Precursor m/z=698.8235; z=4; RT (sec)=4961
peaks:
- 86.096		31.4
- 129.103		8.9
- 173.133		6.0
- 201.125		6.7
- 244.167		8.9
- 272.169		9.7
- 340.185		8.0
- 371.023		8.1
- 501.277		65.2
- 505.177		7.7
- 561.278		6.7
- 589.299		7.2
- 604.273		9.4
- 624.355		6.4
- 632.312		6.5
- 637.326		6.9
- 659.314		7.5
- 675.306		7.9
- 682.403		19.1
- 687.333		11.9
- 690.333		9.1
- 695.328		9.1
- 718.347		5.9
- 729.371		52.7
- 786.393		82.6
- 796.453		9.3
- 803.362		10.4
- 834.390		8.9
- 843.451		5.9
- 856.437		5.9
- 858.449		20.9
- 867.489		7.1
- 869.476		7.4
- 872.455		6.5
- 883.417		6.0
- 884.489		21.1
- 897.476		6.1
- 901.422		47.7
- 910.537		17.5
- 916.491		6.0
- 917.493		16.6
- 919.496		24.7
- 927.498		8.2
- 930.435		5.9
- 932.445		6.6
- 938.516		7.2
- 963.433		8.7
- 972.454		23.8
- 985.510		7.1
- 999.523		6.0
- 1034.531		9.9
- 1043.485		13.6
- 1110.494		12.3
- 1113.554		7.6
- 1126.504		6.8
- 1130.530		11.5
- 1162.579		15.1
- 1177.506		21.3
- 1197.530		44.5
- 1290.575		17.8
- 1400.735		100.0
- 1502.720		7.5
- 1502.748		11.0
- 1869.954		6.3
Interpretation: NM(ox)ITGAAQMDGAILVC(cam)SAADGPMPQTR, probable, 95%
Calculated mass: 2791.2761 Da | Precursor error: -4.0 ppm | Matched intensity: 43% | Backbone bonds with an ion: 15 of 26 | Source protein: Elongation factor Tu (tuf1, Q3K5X4) | Taxon: Pseudomonas fluorescens | Order taken from the database: N1-A6, M9-A12, P24-R27
Ion assignments: 501.277 [y4], 632.312 [y5], 729.371 [y6], 786.393 [y7], 901.422 [y8], 972.454 [y9], 1043.485 [y10], 1130.530 [y11], 695.328 [y13++], 604.273 [b6], 675.306 [b7], 803.362 [b8], 1177.506 [b12], 1290.575 [b13], 1502.720 [b15], 883.417 [y8-H2O], 86.096 [imm L/I]

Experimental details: Sample species: Pseudomonas fluorescens. The sample: material: cells; medium: BHI broth; time: 24 h growth; extract: whole-cell lysate, tryptic digest. The peptides come from proteins digested with trypsin. These spectra were measured on TripleTOF 6600.